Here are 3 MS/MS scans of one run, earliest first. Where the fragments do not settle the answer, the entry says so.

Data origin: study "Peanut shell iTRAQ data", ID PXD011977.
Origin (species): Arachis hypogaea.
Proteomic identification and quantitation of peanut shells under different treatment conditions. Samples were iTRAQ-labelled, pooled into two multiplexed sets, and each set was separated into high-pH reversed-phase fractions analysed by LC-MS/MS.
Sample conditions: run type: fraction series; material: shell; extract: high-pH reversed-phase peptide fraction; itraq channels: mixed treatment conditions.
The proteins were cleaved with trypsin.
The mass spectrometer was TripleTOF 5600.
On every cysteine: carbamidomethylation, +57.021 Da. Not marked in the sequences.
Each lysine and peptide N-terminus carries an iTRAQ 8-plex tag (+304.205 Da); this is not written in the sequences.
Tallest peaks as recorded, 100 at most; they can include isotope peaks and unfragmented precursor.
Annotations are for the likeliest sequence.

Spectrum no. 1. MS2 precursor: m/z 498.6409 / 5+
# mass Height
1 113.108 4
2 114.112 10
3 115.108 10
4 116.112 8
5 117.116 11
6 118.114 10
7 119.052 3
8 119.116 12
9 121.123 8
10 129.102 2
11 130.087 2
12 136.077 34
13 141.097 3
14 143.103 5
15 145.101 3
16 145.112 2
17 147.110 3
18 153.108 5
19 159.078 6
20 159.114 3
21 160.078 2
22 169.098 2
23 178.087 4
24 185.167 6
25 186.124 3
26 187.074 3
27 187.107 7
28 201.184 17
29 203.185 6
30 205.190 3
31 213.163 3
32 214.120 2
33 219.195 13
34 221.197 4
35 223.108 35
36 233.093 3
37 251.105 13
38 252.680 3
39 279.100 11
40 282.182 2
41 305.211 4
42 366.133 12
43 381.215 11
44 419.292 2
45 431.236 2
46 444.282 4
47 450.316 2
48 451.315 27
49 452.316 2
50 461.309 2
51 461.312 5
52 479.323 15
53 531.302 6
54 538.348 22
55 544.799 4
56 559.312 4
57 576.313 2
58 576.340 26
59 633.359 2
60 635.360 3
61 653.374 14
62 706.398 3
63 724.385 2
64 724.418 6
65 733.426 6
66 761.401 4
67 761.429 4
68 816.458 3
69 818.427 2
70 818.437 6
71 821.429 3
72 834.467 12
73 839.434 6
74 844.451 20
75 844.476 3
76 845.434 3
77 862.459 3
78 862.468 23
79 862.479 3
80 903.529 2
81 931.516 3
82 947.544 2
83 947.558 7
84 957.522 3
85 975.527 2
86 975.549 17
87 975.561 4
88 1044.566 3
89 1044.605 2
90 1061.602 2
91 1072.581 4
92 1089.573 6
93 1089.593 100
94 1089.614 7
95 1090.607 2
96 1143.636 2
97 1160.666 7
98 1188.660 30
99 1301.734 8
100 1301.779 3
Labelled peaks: no assignments
Possible sequences: unknown

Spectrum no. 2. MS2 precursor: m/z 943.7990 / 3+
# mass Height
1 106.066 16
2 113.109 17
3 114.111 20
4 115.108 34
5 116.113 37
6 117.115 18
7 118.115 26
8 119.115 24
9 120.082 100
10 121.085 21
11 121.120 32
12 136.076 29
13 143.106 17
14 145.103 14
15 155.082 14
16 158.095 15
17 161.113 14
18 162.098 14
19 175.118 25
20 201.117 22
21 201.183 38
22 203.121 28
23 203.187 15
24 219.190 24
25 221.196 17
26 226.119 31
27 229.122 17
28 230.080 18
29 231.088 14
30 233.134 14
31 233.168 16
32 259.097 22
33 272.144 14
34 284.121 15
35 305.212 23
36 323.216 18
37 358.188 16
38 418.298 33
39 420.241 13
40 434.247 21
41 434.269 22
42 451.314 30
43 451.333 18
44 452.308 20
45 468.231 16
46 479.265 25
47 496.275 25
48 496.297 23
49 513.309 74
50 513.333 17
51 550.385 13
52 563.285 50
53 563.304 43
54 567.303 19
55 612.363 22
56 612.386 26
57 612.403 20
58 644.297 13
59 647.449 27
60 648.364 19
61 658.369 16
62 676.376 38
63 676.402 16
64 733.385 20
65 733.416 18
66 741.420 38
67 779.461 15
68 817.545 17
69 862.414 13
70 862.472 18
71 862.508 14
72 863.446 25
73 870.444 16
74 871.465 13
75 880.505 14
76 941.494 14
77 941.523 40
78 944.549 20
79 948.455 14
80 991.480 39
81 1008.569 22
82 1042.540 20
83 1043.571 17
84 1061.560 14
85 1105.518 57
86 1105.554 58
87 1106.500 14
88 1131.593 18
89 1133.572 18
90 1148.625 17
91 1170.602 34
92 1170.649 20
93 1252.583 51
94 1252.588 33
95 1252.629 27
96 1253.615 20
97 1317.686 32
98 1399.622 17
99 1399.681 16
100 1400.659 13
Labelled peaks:
175.118  y1 +R
513.309  y4 +PQL
612.386  y5 +V
741.420  y6 +E
870.444  y7 +E
941.494  y8 +A
1042.540  y9 +T
1170.602  y11 +GA
1317.686  y12 +F
434.247  b1 +E
563.304  b2 +E
676.376  b3 +I
733.416  b4 +G
862.414  b5 +E
991.480  b6 +E
1105.518  b7 +N
1252.588  b8 +F
1399.681  b9 +F
158.095  y1-NH3
496.297  y4-NH3
658.369  b3-H2O
648.364  a3
305.212  whole tag
113.109  tag reporter
114.111  tag reporter
115.108  tag reporter
116.113  tag reporter
117.115  tag reporter
118.115  tag reporter
119.115  tag reporter
121.120  tag reporter
Possible sequences: {"EEIGEENFFLFGATAEEVPQLR": "99%"}
Calculated mass: 2828.4175 Da; Share of listed intensity explained: 36%

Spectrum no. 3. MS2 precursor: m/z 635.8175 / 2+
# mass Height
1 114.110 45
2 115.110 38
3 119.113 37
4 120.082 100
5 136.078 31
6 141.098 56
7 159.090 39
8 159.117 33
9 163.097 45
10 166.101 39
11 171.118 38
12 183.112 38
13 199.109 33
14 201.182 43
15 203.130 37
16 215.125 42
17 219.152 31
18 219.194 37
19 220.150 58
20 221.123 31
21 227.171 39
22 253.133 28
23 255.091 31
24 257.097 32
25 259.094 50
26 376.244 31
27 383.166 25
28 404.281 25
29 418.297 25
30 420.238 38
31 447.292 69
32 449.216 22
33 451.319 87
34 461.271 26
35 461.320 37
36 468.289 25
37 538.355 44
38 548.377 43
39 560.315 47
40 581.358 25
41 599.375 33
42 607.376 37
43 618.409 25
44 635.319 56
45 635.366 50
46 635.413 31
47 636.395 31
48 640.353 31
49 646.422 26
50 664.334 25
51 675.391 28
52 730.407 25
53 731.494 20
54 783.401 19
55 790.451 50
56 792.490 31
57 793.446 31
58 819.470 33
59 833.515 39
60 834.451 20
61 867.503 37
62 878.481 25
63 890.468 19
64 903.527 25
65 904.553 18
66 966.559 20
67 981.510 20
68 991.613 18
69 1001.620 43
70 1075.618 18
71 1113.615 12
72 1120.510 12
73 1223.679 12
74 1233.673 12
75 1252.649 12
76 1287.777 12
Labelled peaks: no assignments
Possible sequences: unknown